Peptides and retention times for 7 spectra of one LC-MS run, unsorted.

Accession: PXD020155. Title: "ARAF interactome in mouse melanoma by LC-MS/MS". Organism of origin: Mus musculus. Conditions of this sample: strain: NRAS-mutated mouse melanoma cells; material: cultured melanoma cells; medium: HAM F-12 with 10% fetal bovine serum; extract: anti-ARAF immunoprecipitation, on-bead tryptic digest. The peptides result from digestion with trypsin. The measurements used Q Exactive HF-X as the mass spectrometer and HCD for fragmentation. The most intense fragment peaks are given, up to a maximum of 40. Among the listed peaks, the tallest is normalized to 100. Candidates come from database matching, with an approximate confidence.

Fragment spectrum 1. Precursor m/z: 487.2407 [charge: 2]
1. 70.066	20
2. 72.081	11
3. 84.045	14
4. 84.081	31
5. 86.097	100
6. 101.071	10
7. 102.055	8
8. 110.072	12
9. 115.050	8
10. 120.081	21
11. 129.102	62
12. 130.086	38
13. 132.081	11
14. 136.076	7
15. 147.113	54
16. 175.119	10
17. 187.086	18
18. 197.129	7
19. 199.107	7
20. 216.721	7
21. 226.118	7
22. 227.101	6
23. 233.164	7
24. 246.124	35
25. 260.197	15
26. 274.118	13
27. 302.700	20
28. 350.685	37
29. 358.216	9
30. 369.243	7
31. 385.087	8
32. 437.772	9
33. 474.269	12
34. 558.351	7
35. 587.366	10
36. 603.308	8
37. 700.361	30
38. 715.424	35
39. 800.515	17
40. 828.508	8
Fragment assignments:
y6^2+ 350.685
a2 246.124
y6 700.361
imm. P 70.066
imm. E-18 84.045
b2 274.118
y4 474.269
imm. V 72.081
y1 175.119
imm. E 102.055
y5 603.308
Peptide candidates: {"SWPEEVAR": "near certain, 99%"}
RT (min): 41.6

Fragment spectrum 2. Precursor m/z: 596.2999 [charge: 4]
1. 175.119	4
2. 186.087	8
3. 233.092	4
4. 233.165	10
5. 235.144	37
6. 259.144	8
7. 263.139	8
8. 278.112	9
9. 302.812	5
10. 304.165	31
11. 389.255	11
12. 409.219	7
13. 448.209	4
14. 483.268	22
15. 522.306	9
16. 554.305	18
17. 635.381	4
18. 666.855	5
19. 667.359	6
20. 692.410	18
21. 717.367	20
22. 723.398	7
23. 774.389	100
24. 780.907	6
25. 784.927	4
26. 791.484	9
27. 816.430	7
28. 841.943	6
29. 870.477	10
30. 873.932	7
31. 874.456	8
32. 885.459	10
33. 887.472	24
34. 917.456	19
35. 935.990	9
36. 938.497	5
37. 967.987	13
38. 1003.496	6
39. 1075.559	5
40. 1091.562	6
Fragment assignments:
a2 235.144
y16^2+ 917.456
y6 692.410
y17^2+ 967.987
y16-64^2+ 885.459
y7 791.484
y4 522.306
b2 263.139
y14^2+ 816.430
y3 409.219
y15^2+ 873.932
y12^2+ 723.398
y15-64^2+ 841.943
y11^2+ M+1 667.359
y18^2+ 1003.496
y13^2+ 780.907
y9 1075.559
y8 938.497
y11^2+ 666.855
y1 175.119
y5 635.381
Peptide candidates: {"VYNATSDADLKEHM[Oxidation]VGIIFSR": "near certain, 99%"}
Looks chimeric with: VGFIGYAPNPR, 2+, precursor 595.82. Ions: b3 304.165, y4 483.268, y5 554.305, y6 717.367, y7 774.389, y8 887.472, y10 1091.562
RT (min): 55.9

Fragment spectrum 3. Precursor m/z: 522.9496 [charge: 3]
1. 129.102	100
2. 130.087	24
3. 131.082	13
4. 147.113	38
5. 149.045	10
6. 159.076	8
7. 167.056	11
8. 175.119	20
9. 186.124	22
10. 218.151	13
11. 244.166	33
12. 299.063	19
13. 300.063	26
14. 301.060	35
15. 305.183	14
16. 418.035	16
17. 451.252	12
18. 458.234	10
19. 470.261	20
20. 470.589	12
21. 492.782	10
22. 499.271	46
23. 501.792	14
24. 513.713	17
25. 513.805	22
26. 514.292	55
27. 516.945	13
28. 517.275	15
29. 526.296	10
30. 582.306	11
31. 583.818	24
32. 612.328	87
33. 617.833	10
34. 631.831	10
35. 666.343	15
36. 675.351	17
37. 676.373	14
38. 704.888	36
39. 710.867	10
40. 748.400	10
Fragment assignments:
y1-18 129.102
y12^2+ 612.328
y15^3+ 499.271
y1 147.113
y14^2+ 704.888
y1-17 130.087
y11^2+ 583.818
internal-GK 186.124
y14^3+ 470.261
b14^2+ 675.351
b14-18^2+ 666.343
parent-17^3+ 517.275
y3 305.183
y13^2+ 676.373
parent-18^3+ 516.945
a2 131.082
y2 218.151
y13^3+ 451.252
b12^2+ 582.306
b15^2+ 710.867
y10-18^2+ 526.296
b13^2+ 631.831
y15^2+ 748.400
b2 159.076
Peptide candidates: {"ASGKGPHVRADSVSAK": "near certain, 99%"}
RT (min): 17.9

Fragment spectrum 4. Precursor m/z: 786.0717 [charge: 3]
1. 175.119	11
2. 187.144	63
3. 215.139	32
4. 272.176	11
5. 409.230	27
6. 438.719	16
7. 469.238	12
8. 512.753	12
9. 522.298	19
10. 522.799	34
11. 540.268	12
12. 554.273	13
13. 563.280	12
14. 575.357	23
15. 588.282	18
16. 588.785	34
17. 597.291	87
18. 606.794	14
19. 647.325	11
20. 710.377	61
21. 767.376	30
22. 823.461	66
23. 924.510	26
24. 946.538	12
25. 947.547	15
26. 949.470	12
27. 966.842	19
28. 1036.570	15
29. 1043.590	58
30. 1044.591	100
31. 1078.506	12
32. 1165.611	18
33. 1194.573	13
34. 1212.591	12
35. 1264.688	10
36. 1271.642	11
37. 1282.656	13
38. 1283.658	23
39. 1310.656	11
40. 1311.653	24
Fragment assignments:
y5 597.291
y7 823.461
a2 187.144
y6 710.377
b2 215.139
b14^2+ 767.376
y3 409.230
y10 1165.611
y9 1036.570
b10 1078.506
y4 540.268
y1 175.119
Peptide candidates: {"TIIDKSSEM[Oxidation]GIENVILGMPHR": "near certain, 99%"}
RT (min): 69.5

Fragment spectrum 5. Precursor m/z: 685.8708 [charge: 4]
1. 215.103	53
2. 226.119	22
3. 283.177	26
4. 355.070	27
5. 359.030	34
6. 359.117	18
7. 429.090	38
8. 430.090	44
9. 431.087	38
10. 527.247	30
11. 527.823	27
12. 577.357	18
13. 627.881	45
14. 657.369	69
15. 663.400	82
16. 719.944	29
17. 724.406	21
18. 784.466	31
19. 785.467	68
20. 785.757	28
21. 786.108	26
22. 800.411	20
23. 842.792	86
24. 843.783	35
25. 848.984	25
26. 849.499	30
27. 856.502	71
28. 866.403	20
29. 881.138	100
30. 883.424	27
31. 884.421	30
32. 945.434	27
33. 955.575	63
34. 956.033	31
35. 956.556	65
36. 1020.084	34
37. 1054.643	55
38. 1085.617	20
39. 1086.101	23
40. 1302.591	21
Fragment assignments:
y24^3+ 881.138
y23^3+ 842.792
y12^2+ 663.400
y7 856.502
y5 657.369
y6 785.467
y8 955.575
y9 1054.643
b2 215.103
y11^2+ 627.881
y18^2+ 1020.084
y14^2+ 784.466
y17^2+ 956.033
y13^2+ 719.944
y9^2+ 527.823
b9 945.434
y15^2+ 848.984
b12 1302.591
y10^2+ 577.357
Peptide candidates: {"VDGDALMKDVEEIATVVVAKPRQEK": "near certain, 99%"}
RT (min): 87.5

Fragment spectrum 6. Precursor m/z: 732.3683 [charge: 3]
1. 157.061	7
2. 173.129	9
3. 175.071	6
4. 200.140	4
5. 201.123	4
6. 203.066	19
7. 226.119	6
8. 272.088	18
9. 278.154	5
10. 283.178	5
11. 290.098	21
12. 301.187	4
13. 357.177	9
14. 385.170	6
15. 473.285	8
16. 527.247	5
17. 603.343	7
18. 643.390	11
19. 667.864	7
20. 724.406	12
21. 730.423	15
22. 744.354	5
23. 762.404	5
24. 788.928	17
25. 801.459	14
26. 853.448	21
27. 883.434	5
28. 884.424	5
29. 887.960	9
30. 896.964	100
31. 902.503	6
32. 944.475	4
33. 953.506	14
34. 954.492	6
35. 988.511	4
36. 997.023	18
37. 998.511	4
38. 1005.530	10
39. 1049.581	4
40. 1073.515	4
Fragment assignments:
y16^2+ 896.964
y15^2+ 853.448
b3 290.098
b2 203.066
b3-18 272.088
y18^2+ 997.023
y14^2+ 788.928
y7 730.423
y8 801.459
y17^2+ 953.506
y13^2+ 724.406
y6 643.390
internal-SI-28 173.129
y16-18^2+ 887.960
y4 473.285
y11^2+ 603.343
y12^2+ 667.864
a2 175.071
b4-18 385.170
y9 902.503
internal-SI 201.123
y10 1049.581
y18-17^2+ 988.511
Peptide candidates: {"SDSISEELERFTASGIANLR": "near certain, 99%"}
RT (min): 88.9

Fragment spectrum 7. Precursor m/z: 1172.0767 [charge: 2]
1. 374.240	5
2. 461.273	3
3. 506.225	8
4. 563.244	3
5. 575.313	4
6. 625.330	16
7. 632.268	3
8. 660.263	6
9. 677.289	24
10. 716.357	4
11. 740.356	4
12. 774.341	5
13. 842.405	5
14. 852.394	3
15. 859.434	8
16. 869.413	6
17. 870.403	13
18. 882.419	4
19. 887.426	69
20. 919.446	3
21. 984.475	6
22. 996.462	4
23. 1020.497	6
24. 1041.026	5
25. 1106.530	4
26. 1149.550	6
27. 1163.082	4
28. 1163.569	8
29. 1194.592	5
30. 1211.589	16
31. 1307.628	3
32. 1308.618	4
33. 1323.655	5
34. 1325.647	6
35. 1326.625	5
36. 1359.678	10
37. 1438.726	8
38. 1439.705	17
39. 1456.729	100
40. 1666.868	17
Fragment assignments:
y13 1456.729
b8 887.426
b6 677.289
y13-17 1439.705
y15 1666.868
b8-17 870.403
y12 1359.678
b4 506.225
parent-17^2+ 1163.569
y13-18 1438.726
a8 859.434
b8-18 869.413
b6-17 660.263
b9 984.475
y9 1020.497
b7 774.341
b12 1323.655
y3 374.240
y19^2+ 1041.026
parent-18^2+ 1163.082
y5 575.313
b20^2+ 1106.530
y4 461.273
y8 919.446
b5 563.244
Peptide candidates: {"FDKDGNPLPPLETNTENSKNL": "near certain, 99%"}
RT (min): 56.9